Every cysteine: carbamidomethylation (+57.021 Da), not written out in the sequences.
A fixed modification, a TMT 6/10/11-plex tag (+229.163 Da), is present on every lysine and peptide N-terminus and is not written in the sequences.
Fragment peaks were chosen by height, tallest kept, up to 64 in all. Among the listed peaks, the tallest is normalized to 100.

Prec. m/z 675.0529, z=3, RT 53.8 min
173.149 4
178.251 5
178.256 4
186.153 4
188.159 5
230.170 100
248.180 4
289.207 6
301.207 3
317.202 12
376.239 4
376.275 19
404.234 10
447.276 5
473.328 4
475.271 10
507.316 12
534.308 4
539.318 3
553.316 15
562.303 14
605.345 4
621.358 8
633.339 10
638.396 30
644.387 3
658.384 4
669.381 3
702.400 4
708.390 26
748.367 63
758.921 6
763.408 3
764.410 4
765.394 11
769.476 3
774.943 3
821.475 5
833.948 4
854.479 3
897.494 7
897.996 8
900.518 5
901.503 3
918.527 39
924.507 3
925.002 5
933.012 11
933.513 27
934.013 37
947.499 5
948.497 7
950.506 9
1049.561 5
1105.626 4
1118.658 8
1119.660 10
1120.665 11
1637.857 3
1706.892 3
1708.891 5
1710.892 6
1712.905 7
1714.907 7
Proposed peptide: SSASADKPLSNMK
Confidence in the match: 99%
Mods: only the fixed ones
Precursor error: -1.0 ppm
Share of listed intensity explained: 62%
From protein: Poly [ADP-ribose] polymerase 1 (PARP1, P09874)
Location: 382-394
Species: Homo sapiens
Measured neutral mass: 2022.137 Da
Termini: one end was not made by the enzyme
Order not fixed by the main ion series: none
Ions assigned:
cleaved tag	230.170
a1	289.207
b1	317.202
a2	376.239
y1	376.275
b2	404.234
a3	447.276
b3	475.271
y2	507.316
a4	534.308
b7 2+	553.316
b4	562.303
a5	605.345
y3	621.358
b5	633.339
y7 2+	638.396
b9 2+	658.384
p-NH3 3+	669.381
y4	708.390
b6	748.367
b11 2+	758.921
y10 2+	774.943
y5	821.475
y6-H2O	900.518
y6-NH3	901.503
y6	918.527
b7	1105.626

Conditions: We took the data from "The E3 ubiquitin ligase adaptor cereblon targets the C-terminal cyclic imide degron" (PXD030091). The study covers Homo sapiens and Bos taurus. Recorded for this sample: strain: MM.1S; material: cultured cells; extract: tryptic peptides, high-pH reversed-phase fraction; fraction: 14. Enzyme: trypsin. Fragmentation was carried out by HCD, with Orbitrap Fusion Lumos as the instrument.